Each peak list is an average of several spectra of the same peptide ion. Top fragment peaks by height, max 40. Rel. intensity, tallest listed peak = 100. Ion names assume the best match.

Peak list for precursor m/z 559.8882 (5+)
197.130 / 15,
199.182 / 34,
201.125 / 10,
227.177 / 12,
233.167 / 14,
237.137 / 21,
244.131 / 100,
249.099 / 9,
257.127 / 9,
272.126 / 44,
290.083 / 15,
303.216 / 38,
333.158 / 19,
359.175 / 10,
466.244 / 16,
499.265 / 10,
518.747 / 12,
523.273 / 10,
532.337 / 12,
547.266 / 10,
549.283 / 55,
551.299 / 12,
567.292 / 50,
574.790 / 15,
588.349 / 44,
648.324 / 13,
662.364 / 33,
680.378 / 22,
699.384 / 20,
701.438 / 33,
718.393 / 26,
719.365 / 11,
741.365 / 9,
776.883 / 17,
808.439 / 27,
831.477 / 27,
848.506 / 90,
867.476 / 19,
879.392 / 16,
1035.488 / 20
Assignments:
237.137  b2
466.244  b5
567.292  b6
680.378  b7
808.439  b9
549.283  b6-H2O
662.364  b7-H2O
244.131  int AAT
Candidate sequences: {"VHSAATIAGIAFAN[Deamidated]AFLGVC[Carbamidomethyl]HSMAHKL": "60%"}

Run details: Origin (species): Escherichia coli. The method of fragmentation was HCD.